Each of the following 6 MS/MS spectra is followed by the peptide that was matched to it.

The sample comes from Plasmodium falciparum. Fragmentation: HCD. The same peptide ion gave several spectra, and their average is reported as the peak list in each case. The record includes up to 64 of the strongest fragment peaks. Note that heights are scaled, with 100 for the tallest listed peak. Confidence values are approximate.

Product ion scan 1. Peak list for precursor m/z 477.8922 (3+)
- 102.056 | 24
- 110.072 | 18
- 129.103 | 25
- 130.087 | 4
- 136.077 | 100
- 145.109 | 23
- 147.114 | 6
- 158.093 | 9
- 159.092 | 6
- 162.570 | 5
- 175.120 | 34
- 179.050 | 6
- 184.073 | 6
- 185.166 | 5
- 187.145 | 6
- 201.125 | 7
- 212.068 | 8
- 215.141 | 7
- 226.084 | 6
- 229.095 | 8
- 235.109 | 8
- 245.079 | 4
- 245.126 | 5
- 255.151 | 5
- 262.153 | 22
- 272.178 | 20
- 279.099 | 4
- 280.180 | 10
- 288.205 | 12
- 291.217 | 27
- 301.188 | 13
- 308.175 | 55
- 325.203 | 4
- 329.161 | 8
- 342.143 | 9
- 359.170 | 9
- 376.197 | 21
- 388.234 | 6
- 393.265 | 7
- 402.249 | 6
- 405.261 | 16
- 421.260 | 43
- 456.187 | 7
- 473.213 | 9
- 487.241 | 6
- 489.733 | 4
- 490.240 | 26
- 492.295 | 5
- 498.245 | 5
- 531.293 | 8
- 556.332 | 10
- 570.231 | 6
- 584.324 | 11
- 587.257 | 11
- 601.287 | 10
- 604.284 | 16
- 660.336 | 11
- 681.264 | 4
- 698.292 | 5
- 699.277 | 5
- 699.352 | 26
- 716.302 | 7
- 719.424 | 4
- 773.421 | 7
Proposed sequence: (itraq4)-YIYDENNNSR
How sure: 99%
What each peak is: E immonium 102.06; Y immonium 136.08; tag ion 145.11; y1-NH3 158.09; y1 175.12; internal NN 229.10; internal DE 245.08; y2-NH3 245.13; y2 262.15; internal YD 279.10; a1 280.18; b1 308.18; y3-NH3 359.17; y3 376.20; a2 393.27; b2 421.26; y4-NH3 473.21; y4 490.24; a3 556.33; b3 584.32; y5-NH3 587.26; y5 604.28; b4 699.35; y6-NH3 716.30

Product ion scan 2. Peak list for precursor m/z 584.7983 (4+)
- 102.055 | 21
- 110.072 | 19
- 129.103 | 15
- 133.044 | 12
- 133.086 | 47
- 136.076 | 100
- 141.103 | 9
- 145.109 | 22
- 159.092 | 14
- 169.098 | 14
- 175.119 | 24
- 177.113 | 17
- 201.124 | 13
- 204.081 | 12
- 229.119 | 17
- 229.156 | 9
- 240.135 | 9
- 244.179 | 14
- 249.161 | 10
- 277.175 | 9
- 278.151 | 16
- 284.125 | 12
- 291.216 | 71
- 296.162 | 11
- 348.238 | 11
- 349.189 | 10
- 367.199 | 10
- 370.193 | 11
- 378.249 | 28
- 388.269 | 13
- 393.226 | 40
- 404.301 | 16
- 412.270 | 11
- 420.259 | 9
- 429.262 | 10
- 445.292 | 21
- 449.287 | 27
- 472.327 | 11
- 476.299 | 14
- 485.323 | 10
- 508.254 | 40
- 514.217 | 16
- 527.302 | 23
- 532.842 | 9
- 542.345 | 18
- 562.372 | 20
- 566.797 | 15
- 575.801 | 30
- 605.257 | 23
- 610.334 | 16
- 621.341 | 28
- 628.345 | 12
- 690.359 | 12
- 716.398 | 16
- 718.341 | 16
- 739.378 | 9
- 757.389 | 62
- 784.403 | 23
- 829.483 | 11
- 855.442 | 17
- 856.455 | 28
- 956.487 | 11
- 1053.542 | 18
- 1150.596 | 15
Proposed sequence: (itraq4)-VPADTEVVC(cam)APPTAYIDFAR
How sure: 99%
What each peak is: E immonium 102.06; C(cam) immonium 133.04; Y immonium 136.08; internal PA-CO 141.10; tag ion 145.11; internal PA 169.10; y1 175.12; internal EV-CO 201.12; internal EV 229.12; b1 244.18; internal PPT-H2O 278.15; internal PAD 284.13; internal PPT 296.16; internal APPT 367.20; y3 393.23; b3 412.27; y4 508.25; internal PADTE 514.22; b4 527.30; y10-H2O^2 566.80; y10^2 575.80; b5-H2O 610.33; y5 621.34; b5 628.35; b6-H2O 739.38; b6 757.39; y6 784.40; y7 855.44; b7 856.46; y8 956.49; y9 1053.54; y10 1150.60

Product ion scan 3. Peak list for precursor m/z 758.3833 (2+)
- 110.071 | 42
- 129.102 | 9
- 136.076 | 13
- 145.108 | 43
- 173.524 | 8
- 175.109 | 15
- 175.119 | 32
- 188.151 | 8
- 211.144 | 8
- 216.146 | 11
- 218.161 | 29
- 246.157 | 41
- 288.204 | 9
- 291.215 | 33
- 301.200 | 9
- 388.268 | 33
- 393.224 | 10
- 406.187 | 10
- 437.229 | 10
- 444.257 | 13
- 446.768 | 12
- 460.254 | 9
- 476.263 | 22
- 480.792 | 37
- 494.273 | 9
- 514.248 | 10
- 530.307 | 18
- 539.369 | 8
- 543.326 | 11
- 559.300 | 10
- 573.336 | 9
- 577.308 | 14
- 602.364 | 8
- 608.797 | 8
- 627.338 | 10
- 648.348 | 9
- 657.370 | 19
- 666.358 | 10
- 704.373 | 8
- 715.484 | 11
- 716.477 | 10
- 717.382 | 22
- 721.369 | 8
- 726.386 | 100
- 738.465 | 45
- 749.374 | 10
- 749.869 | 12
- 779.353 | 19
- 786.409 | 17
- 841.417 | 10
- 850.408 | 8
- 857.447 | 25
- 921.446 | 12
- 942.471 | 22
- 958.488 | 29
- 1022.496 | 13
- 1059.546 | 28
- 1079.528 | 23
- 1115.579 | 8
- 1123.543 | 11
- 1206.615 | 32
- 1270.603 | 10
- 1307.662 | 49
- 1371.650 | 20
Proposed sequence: (itraq4)-TFTTAETM(ox)LNAR
How sure: 99%
What each peak is: tag ion 145.11; y1 175.12; a1 218.16; b1 246.16; b2 393.22; b3-H2O 476.26; b3 494.27; b4-H2O 577.31; b5-H2O 648.35; y6-CH4SO 657.37; b5 666.36; y6 721.37; precursor-CH4SO^2 726.39; precursor-H2O^2 749.37; precursor-NH3^2 749.87; y7-CH4SO 786.41; y7 850.41; y8-CH4SO 857.45; y8 921.45; y9-CH4SO 958.49; y9 1022.50; y10-CH4SO 1059.55; y10 1123.54; y11-CH4SO 1206.62; b10 1270.60

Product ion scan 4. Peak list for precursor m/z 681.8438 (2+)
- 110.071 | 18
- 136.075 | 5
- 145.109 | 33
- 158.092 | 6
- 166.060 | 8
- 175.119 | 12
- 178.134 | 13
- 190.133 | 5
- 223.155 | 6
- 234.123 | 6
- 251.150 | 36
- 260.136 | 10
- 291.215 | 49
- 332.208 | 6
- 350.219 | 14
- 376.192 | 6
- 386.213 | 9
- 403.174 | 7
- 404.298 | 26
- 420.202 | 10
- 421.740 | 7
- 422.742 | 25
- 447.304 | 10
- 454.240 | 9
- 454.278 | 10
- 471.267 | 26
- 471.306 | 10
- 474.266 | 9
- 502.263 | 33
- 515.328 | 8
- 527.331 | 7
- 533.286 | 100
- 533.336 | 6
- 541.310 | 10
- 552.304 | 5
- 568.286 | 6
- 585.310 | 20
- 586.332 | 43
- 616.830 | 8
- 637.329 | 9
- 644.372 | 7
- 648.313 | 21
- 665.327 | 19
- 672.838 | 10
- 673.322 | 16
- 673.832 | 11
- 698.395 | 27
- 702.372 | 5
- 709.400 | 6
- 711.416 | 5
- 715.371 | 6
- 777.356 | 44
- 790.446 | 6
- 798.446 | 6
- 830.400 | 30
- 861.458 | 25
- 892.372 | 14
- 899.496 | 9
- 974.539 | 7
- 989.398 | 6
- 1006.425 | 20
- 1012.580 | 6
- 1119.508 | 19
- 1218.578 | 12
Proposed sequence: (itraq4)-VLNDEDINMR
How sure: 99%
What each peak is: tag ion 145.11; y1-NH3 158.09; y1 175.12; y3-NH3 403.17; y3 420.20; b3-NH3 454.28; b3 471.31; y4 533.29; b4 586.33; y5 648.31; precursor-H2O^2 672.84; b5 715.37; y6 777.36; b6 830.40; y8-NH3 989.40; y8 1006.43; y9 1119.51

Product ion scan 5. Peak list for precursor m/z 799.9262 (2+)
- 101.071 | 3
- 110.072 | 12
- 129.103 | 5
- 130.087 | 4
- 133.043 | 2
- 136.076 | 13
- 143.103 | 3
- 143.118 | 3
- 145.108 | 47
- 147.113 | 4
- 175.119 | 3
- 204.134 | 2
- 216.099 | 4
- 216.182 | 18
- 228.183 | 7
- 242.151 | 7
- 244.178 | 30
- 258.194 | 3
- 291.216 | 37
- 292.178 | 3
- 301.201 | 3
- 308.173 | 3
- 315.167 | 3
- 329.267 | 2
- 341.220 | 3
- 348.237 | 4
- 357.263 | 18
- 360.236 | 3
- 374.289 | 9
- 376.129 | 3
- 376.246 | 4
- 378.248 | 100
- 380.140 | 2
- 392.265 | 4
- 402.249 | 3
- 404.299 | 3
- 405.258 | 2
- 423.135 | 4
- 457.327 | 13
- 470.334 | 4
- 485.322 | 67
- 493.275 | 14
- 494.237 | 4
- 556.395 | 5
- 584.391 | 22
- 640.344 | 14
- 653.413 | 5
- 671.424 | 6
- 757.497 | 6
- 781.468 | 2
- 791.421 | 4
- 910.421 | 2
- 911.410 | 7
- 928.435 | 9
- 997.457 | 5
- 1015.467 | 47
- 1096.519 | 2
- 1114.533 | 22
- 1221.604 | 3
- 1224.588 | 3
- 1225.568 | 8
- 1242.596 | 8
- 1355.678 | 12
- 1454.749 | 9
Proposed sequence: (itraq4)-VLQVSQC(cam)FDSK(itraq4)
How sure: 99%
What each peak is: Q immonium 101.07; C(cam) immonium 133.04; tag ion 145.11; internal SQ 216.10; a1 216.18; internal LQ 242.15; b1 244.18; y1 291.22; internal QVS 315.17; a2 329.27; internal LQV 341.22; b2 357.26; y2-H2O 360.24; internal SQC(cam) 376.13; y2 378.25; internal C(cam)FD 423.14; a3 457.33; b3 485.32; y3 493.28; a4 556.40; b4 584.39; y4 640.34; b5-H2O 653.41; b5 671.42; b6-H2O 781.47; precursor-NH3^2 791.42; y6-H2O 910.42; y6-NH3 911.41; y6 928.44; y7-H2O 997.46; y7 1015.47; y8-H2O 1096.52; y8 1114.53; b9 1221.60; y9-H2O 1224.59; y9-NH3 1225.57; y9 1242.60; y10 1355.68

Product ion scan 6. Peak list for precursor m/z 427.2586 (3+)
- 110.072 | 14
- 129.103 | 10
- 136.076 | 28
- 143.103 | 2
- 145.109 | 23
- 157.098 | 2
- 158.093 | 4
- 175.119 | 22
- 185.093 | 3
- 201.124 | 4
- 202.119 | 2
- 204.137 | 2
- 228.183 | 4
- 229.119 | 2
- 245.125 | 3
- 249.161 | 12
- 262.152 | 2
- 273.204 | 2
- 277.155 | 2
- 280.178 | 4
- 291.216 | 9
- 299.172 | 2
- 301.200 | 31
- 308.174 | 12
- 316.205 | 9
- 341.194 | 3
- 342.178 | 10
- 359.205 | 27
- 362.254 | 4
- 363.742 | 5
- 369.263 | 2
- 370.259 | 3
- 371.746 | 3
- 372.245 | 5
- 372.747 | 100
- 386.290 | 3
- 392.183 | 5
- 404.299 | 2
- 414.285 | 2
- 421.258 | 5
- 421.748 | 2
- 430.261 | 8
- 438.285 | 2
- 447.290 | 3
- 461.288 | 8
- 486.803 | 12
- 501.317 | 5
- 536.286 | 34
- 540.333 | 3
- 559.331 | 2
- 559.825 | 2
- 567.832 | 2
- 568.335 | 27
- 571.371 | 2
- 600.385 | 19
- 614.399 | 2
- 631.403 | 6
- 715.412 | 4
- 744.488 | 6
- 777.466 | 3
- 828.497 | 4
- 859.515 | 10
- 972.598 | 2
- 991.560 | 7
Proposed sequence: (itraq4)-YIDIK(itraq4)PSR
How sure: 99%
What each peak is: Y immonium 136.08; tag ion 145.11; internal PS-CO 157.10; y1-NH3 158.09; y1 175.12; internal PS 185.09; internal ID-CO 201.12; internal ID 229.12; y2-NH3 245.13; y2 262.15; a1 280.18; b1 308.17; y4^2 316.21; y3-H2O 341.19; y3-NH3 342.18; y3 359.21; y5-H2O^2 363.74; internal K(itraq4)P 370.26; y5^2 372.75; internal IK(itraq4) 386.29; b2 421.26; y6-NH3^2 421.75; y6^2 430.26; b5^2 461.29; y7^2 486.80; internal DIK(itraq4) 501.32; b3 536.29; internal IDIK(itraq4) 614.40; y4 631.40; y5 744.49; y6 859.52; y7 972.60